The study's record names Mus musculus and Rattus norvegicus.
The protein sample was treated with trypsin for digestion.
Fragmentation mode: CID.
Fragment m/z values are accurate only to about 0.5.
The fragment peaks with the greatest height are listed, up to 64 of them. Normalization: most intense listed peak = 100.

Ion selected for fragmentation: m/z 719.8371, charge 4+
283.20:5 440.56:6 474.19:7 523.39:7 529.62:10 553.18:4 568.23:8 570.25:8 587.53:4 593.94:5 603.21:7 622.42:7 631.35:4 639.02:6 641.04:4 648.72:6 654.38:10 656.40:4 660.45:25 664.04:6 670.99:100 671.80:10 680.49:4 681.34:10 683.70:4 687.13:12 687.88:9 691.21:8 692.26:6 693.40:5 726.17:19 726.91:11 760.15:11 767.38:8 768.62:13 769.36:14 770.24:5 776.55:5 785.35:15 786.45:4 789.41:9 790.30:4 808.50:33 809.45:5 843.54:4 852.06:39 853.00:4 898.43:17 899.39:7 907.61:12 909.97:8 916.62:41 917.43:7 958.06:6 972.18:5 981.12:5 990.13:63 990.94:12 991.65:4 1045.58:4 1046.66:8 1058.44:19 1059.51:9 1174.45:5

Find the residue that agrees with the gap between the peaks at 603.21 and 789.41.
Difference 186.20, in line with tryptophan (W) (residue mass 186.08).

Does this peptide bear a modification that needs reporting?
Reportable modification: yes; oxidation on M9 and oxidation on M12.

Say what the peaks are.
670.99 y12^2
990.13 y17^2
916.62 y16^2
852.06 y15^2
808.50 y14^2
660.45 y17^3
1058.44 y9
898.43 b8
785.35 b7
768.62 b13^2
907.61 y16-18^2
760.15 b13-18^2 or b13-17^2
529.62 y9^2
681.34 b6-17
789.41 y6
1059.51 y9 M+1
1046.66 y18^2
570.25 b5
909.97 b16^2
767.38 b7-18
474.19 y4
899.39 b8 M+1
603.21 y5
1174.45 b10
786.45 b7 M+1
1045.58 b9
790.30 y6 M+1

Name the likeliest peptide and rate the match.
KGQQQQSLM[Oxidation]ESM[Oxidation]QPGKPGDWELEGR
Est. probability: 99%
Other possibilities: none